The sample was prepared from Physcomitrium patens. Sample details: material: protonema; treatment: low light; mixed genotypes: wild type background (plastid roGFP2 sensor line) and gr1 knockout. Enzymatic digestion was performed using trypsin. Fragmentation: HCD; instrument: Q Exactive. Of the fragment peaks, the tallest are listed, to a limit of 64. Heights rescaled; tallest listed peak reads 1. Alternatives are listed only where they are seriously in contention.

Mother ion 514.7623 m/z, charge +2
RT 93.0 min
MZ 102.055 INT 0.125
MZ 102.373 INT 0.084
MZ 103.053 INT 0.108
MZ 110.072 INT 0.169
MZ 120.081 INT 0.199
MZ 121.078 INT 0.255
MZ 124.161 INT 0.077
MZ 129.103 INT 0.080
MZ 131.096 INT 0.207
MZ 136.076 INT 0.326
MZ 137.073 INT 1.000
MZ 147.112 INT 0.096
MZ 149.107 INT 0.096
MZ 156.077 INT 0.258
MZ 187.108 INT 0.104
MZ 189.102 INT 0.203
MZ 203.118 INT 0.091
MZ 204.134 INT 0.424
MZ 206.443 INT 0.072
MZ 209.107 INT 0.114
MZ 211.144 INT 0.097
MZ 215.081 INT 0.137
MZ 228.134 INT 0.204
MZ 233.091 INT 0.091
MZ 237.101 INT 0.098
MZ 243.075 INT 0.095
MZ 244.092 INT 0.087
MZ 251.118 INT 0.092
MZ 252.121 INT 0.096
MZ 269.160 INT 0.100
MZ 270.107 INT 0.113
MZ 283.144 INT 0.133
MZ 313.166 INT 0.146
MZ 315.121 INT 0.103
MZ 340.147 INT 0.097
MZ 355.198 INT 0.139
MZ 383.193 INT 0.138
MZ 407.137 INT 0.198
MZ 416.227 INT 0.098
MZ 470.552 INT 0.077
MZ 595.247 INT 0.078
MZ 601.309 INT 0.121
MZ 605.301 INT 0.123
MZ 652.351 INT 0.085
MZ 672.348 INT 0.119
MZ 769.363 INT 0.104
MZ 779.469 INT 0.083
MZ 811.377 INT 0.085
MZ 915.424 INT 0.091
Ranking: {"INEAGQFLH": "99%"}
Chemical formula: C46H69N13O14
Error: +1.3 ppm
Intensity explained: 22%
Protein's organism: Physcomitrium patens
Fragment annotation:
m/z 156.077: y1
m/z 228.134: b2
m/z 120.081: F immonium
m/z 110.072: H immonium
m/z 102.055: E immonium
m/z 601.309: y5
m/z 672.348: y6
m/z 269.160: y2
m/z 416.227: y3
m/z 340.147: b3-NH3
m/z 915.424: y8